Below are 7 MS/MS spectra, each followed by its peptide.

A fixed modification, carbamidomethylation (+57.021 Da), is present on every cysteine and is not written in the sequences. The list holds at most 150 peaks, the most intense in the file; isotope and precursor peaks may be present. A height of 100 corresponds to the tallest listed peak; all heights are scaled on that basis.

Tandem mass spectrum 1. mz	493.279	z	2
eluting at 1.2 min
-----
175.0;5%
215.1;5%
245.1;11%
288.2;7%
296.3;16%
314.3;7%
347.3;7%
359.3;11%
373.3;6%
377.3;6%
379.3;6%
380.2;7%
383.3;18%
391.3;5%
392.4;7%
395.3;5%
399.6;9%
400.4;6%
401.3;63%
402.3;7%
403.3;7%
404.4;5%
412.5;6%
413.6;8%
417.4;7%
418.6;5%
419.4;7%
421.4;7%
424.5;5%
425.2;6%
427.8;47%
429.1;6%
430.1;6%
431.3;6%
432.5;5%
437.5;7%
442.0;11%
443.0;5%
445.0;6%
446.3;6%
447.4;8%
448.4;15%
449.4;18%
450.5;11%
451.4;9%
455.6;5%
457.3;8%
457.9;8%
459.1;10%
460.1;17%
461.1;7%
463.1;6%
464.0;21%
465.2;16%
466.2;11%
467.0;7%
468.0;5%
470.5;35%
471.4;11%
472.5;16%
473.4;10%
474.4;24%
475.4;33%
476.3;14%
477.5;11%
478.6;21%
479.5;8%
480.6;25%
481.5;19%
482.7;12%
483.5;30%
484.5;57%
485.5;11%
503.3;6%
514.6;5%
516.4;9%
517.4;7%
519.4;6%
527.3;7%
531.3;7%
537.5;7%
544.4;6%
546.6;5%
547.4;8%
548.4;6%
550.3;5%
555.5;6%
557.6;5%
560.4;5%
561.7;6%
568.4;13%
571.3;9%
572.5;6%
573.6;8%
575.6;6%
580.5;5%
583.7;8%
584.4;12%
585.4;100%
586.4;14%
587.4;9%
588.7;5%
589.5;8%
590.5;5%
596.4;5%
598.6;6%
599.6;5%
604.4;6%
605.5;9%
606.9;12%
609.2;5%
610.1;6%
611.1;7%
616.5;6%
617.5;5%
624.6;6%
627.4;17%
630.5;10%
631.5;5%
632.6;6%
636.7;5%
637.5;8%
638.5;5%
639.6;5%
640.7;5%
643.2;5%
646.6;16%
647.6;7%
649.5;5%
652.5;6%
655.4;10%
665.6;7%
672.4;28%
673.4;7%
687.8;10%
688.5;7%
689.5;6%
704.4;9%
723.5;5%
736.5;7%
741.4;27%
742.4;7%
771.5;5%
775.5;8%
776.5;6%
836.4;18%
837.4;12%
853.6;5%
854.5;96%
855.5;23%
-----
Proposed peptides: {"LTVSPENLI": "very high, 98%"}
Bond coverage: 6 of 8; Observed mass: 984.543 Da
Matched peaks: y5 (585.4); b8 (854.5); b4 (401.3); precursor-18(2+) (484.5); y6 (672.4); b7 (741.4); b4-18 (383.3); b6 (627.4); b3-18 (296.3); y5 M+1 (586.4); y5-17 (568.4); y3 (359.3); y2 (245.1); y6-17 (655.4); y6 M+1 (673.4); b4 M+1 (402.3); b7 M+1 (742.4); b3 (314.3); b2 (215.1); y7 (771.5)

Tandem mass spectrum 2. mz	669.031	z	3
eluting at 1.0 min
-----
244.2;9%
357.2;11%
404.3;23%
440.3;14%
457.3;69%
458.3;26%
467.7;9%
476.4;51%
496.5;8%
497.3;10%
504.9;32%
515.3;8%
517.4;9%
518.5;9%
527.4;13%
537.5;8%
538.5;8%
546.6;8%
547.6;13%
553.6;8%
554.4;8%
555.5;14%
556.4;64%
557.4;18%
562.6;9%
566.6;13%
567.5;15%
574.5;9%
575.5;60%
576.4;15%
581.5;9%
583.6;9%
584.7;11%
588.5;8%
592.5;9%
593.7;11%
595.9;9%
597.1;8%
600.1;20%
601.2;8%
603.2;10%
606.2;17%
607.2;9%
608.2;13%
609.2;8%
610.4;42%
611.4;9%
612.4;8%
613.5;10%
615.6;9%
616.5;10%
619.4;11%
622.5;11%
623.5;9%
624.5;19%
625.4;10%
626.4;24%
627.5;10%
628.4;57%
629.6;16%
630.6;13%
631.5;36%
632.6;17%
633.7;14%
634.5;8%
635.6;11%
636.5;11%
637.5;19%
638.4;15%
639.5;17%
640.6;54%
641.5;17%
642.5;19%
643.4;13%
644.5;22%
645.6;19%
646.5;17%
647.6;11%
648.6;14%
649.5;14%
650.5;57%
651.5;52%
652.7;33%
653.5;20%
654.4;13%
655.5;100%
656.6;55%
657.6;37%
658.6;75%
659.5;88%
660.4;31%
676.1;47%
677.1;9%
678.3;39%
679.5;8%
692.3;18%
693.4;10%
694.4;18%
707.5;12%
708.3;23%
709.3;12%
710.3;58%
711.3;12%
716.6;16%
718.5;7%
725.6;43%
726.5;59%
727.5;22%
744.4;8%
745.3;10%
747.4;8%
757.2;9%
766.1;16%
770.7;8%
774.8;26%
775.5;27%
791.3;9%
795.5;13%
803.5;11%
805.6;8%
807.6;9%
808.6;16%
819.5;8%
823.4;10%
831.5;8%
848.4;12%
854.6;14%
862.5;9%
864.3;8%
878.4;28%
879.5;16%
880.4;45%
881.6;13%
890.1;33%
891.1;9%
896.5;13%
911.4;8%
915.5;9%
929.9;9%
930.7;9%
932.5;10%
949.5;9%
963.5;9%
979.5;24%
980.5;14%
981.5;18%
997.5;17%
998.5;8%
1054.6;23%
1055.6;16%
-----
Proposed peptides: {"LLAAMHGTTTGPQAVVPNVK": "very high, 99%"}
Bond coverage: 12 of 19; Observed mass: 2004.071 Da
Matched peaks: y6 (655.5); y4 (457.3); y5 (556.4); y7 (726.5); b13(2+) (640.6); y9(2+) (476.4); b14(2+) (676.1); b18(2+) (880.4); b15(2+) (725.6); y19(3+) or b13-18(2+) (631.5); y18(2+) (890.1); y10(2+) (504.9); y4 M+1 (458.3); b11 (1054.6); y7 M+1 (727.5); b6 or y6-18 (637.5); y5 M+1 (557.4); b7 (694.4); y12(2+) (606.2); b10 (997.5); b11 M+1 (1055.6); y11(2+) (555.5); y8 or y17(2+) (854.6); b9 (896.5); b8 (795.5); b17(2+) (823.4); b10 M+1 (998.5); y15-18(2+) (744.4)

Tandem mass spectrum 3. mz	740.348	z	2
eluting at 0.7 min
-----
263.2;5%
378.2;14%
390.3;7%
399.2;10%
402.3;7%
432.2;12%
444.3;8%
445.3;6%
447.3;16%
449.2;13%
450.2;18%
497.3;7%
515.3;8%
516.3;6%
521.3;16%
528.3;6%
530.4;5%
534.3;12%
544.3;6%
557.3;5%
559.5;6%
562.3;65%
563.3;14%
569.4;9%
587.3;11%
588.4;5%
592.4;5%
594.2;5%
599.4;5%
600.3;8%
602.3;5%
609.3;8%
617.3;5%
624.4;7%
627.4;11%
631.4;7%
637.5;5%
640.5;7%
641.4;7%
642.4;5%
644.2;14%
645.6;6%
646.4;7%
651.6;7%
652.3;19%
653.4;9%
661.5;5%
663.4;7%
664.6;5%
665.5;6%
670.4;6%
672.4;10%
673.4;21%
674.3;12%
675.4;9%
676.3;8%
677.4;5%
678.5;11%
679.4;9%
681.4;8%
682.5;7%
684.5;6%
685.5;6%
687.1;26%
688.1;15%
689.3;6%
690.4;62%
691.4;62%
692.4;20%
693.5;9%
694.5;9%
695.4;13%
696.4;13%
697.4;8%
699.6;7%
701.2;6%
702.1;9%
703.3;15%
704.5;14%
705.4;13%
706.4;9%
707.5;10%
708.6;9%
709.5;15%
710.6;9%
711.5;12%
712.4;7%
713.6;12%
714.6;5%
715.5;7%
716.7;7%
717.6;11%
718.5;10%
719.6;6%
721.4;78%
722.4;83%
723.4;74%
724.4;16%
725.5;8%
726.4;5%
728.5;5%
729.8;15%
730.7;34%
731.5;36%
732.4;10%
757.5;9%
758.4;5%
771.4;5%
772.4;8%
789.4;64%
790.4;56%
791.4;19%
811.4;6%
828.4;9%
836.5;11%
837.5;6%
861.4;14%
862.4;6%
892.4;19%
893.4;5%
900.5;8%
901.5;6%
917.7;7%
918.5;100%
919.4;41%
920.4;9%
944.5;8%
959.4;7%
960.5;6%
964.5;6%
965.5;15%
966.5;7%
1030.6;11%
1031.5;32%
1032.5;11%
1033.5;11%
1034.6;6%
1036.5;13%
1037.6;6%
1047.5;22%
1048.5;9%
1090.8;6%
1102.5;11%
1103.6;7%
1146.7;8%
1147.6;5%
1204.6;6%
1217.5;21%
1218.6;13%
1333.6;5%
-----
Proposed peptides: {"VTNEAEIAMASESK": "very high, 99%"}
Bond coverage: 8 of 13; Observed mass: 1478.681 Da
Matched peaks: precursor-18(2+) (731.5); y6 (652.3); y4 (450.2); y5 (521.3); y9 (965.5); b6 (644.2); y10 (1036.5); y8 (836.5); b10 (1030.6); b6-17 (627.4); y6 M+1 (653.4); b7 (757.5); b8 (828.4); b4 (444.3); b5 (515.3); b9 (959.4); b5-18 (497.3); y9 M+1 (966.5); y8 M+1 (837.5); y10 M+1 (1037.6); b8-17 (811.4); b7 M+1 (758.4); b13 (1333.6)

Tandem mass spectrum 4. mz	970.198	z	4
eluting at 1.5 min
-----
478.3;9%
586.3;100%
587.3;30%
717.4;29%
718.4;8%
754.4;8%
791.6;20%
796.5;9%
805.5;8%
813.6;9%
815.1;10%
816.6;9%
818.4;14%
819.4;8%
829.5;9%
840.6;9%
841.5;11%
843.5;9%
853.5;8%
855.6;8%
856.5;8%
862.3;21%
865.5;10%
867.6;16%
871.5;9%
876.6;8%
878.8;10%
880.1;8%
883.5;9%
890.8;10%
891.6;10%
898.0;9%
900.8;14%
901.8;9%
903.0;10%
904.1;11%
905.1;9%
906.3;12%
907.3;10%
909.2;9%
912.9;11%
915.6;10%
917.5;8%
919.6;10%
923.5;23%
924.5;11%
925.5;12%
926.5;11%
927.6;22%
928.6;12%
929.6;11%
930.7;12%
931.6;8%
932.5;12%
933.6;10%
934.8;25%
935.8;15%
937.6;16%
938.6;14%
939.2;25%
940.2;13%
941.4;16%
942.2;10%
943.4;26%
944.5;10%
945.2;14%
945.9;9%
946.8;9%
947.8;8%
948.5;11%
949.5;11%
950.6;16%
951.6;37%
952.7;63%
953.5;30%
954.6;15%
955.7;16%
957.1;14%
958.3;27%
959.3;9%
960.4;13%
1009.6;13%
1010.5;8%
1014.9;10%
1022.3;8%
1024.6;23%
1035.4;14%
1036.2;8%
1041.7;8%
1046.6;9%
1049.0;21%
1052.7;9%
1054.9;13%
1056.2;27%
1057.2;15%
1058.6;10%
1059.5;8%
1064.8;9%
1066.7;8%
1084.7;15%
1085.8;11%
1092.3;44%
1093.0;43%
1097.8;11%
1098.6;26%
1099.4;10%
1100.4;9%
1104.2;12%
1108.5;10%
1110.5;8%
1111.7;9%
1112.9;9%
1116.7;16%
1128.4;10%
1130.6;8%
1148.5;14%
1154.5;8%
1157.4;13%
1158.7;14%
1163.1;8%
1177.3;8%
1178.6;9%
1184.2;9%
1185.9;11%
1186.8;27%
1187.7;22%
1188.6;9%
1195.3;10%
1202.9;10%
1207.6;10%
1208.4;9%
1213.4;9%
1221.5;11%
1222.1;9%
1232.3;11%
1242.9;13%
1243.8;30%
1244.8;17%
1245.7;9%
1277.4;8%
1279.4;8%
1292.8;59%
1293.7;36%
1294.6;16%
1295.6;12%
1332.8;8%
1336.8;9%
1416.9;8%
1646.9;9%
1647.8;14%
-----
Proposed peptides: {"TGVGYPQLSAVIECADAAHGLGGM(+15.99)IVSDGGCTMPGDVAK": "high, 90%"}
Bond coverage: 10 of 38; Observed mass: 3876.763 Da
Matched peaks: y6 (586.3); b26(2+) (1292.8); y11 (1092.3); y6 M+1 (587.3); y7 (717.4); b21(2+) (1056.2); b24(2+) or b12 (1186.8); b22(2+) (1084.7); y10 (1035.4); y8 (818.4); y12 (1207.6); y12 M+1 (1208.4); b5 (478.3); b33(2+) (1646.9); y10 M+1 (1036.2); y7 M+1 (718.4); y8 M+1 (819.4)

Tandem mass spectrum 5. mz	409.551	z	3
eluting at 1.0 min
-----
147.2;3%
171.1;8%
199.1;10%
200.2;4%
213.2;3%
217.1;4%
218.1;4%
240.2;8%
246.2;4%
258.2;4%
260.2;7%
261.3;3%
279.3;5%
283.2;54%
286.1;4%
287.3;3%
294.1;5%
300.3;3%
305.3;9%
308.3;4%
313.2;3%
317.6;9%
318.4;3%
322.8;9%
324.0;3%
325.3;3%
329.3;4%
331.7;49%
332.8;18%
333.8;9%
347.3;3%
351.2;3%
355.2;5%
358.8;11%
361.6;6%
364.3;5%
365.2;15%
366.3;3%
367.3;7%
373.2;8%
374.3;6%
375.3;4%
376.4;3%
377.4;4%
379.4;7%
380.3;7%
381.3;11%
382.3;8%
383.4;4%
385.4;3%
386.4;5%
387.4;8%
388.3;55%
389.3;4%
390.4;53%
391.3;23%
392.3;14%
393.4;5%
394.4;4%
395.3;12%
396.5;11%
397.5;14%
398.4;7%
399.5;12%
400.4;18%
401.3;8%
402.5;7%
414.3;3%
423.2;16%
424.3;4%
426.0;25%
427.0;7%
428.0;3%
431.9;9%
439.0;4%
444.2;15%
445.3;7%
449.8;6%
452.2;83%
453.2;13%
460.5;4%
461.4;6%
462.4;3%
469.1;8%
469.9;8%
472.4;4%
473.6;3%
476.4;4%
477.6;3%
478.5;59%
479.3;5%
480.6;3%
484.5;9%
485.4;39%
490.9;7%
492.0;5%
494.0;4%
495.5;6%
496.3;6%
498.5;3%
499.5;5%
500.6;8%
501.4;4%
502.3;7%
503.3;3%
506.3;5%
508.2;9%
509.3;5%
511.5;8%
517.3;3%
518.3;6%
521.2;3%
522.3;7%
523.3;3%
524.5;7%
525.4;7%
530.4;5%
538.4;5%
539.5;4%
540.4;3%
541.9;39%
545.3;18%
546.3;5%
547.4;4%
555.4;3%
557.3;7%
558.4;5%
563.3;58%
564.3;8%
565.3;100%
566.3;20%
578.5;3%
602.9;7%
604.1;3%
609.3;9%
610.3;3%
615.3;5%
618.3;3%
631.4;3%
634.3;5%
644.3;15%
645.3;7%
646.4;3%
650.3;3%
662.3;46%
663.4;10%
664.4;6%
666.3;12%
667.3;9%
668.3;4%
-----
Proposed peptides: {"GSIAAYVISM(+15.99)AK": "very high, 99%"}
Bond coverage: 6 of 11; Observed mass: 1225.631 Da
Matched peaks: y5 (565.3); y4 (452.2); b6 (563.3); b8(2+) (388.3); y5(2+) (283.2); b7(2+) (331.7); b7 (662.3); y9(2+) (485.4); y10(2+) (541.9); y5 M+1 (566.3); b6-18 (545.3); y3 (365.2); b7-18 (644.3); y4 M+1 (453.2); b7 M+1 (663.4); b9(2+) (431.9); b7-18(2+) (322.8); b6 M+1 (564.3); b7-18 M+1 (645.3); b6-18 M+1 (546.3); b3 (258.2); y3 M+1 (366.3)

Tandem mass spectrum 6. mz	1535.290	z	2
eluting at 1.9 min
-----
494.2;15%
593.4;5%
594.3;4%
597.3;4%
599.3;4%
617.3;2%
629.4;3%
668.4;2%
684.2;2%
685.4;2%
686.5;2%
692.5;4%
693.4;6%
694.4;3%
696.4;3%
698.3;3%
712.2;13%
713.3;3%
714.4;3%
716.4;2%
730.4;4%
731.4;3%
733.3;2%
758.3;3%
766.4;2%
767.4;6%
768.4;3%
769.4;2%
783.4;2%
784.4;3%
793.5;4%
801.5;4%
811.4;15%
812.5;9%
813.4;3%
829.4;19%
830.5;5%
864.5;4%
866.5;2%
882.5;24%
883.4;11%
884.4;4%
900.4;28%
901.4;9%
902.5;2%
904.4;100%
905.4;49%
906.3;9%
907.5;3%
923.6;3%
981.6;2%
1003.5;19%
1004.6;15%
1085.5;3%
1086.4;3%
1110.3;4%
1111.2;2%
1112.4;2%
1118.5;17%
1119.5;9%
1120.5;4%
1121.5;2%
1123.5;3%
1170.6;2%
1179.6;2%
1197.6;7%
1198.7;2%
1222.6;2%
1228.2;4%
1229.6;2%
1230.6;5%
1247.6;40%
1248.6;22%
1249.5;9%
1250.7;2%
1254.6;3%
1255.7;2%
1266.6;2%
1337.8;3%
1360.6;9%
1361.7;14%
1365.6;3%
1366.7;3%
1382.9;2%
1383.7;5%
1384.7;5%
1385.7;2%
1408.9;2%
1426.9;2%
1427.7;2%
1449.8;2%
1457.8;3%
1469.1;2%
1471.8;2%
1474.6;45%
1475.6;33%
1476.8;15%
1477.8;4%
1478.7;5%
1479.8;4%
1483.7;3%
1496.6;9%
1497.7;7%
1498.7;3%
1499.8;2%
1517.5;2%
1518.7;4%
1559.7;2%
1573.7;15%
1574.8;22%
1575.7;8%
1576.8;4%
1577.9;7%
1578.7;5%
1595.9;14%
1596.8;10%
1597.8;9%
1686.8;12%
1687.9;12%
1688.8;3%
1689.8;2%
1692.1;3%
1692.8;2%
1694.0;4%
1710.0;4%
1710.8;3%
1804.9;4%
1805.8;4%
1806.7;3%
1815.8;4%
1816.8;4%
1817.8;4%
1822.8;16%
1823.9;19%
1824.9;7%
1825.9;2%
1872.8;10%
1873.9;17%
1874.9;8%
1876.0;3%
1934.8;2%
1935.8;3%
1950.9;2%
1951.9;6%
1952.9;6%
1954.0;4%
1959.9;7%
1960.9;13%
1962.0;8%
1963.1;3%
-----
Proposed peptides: {"DTGTIEIVAPLSGEIVNIEDVPDVVFAEK": "very high, 99%"}
Bond coverage: 18 of 28; Observed mass: 3068.565 Da
Matched peaks: y8 (904.4); y8 M+1 (905.4); y13 (1474.6); y11 (1247.6); y13 M+1 (1475.6); b9 (900.4); b9-18 (882.5); y11 M+1 (1248.6); y9 (1003.5); b18 M+1 (1823.9); b8 (829.4); y10 (1118.5); b18 (1822.8); y4 (494.2); b8-18 (811.4); y9 M+1 (1004.6); y14 (1573.7); b16 (1595.9); b7-18 (712.2); y15 (1686.8); y15 M+1 (1687.9); b9-18 M+1 (883.4); b16 M+1 (1596.8); y17 (1872.8); y10 M+1 (1119.5); b8-18 M+1 (812.5); b15 (1496.6); b9 M+1 (901.4); y12 (1360.6); y18 (1959.9); b12 (1197.6); b15 M+1 (1497.7); b16-18 (1577.9); b19 (1951.9); b19 M+1 (1952.9); y5 (593.4); b14 (1383.7); b8 M+1 (830.5); b15-18 (1478.7); b16-18 M+1 (1578.7); b14 M+1 (1384.7); b7 (730.4); b6-18 (599.3); y6 (692.5); b17 (1710.0); y16 M+1 (1816.8); y16 (1815.8); b15-18 M+1 (1479.8); b18-18 (1804.9); b7-18 M+1 (713.3); b14-18 (1365.6); b17 M+1 (1710.8); y13-17 (1457.8); b13 (1254.6); b14-18 M+1 (1366.7); b7 M+1 (731.4); b13 M+1 (1255.7); y11-18 (1229.6); b6 (617.3); b12-18 (1179.6); b12 M+1 (1198.7)

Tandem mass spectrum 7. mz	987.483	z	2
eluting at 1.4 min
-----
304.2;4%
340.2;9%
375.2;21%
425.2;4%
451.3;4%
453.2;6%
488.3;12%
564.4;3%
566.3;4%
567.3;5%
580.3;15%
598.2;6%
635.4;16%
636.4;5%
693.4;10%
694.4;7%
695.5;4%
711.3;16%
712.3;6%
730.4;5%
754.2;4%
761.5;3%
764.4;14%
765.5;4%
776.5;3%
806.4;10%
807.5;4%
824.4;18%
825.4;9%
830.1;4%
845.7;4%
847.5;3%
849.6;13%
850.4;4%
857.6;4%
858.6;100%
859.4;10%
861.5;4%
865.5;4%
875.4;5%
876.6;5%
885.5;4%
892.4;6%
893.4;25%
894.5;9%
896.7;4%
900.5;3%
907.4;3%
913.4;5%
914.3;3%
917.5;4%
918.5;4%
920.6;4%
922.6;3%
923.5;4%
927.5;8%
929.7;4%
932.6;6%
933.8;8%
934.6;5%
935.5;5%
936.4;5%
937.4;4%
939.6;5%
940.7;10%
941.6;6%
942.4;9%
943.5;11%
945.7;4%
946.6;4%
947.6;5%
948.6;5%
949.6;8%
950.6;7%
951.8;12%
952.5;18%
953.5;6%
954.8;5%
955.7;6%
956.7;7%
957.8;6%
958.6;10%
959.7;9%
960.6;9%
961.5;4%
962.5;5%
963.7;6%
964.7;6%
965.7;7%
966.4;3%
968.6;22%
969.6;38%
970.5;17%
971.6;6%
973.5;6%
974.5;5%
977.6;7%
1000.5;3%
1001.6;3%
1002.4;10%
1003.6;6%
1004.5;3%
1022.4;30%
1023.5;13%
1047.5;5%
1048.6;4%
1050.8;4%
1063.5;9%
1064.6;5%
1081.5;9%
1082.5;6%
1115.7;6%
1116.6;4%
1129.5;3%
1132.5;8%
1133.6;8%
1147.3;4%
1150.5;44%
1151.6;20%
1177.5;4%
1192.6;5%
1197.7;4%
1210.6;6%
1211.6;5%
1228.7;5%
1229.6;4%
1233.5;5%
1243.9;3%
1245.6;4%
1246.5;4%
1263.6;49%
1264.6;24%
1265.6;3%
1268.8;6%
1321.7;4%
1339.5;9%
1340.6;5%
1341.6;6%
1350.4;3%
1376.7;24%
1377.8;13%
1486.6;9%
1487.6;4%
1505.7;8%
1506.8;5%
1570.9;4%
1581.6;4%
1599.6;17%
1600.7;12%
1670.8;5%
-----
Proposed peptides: {"EEPLEILQEEEFIAER": "very high, 99%"}
Bond coverage: 12 of 15; Observed mass: 1972.951 Da
Matched peaks: y14(2+) (858.6); y10 (1263.6); y9 (1150.5); y8 (1022.4); y7 (893.4); y10 M+1 (1264.6); y11 (1376.7); y3 (375.2); y9 M+1 (1151.6); b8 (952.5); b7 (824.4); b13 (1599.6); y5 (635.4); b6 (711.3); b5-18 (580.3); y6 (764.4); y11 M+1 (1377.8); y14-18(2+) (849.6); y8 M+1 (1023.5); b13 M+1 (1600.7); y4 (488.3); b7-18 (806.4); b6-18 (693.4); y7 M+1 (894.5); b9 (1081.5); b12 (1486.6); b11 (1339.5); b7 M+1 (825.4); b9-18 (1063.5); y9-17 (1133.6); y12 (1505.7); y9-18 (1132.5); b6 M+1 (712.3); b9 M+1 (1082.5); b10 (1210.6); b8 M+1 (953.5); b5 (598.2); y7-18 (875.4); y12 M+1 (1506.8); b10 M+1 (1211.6); b14 (1670.8); y5 M+1 (636.4); b11 M+1 (1340.6); b10-18 (1192.6); y2 (304.2); b7-18 M+1 (807.5); y10-18 (1245.6); b11-18 (1321.7); y6 M+1 (765.5)

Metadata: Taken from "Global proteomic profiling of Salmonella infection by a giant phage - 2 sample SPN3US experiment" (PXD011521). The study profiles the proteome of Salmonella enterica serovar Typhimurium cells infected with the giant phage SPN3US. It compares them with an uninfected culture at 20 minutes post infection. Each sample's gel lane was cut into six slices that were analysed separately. The sample was digested using trypsin. Source instrument: LTQ Orbitrap Velos. Expect fragment mass errors of up to 0.5 m/z.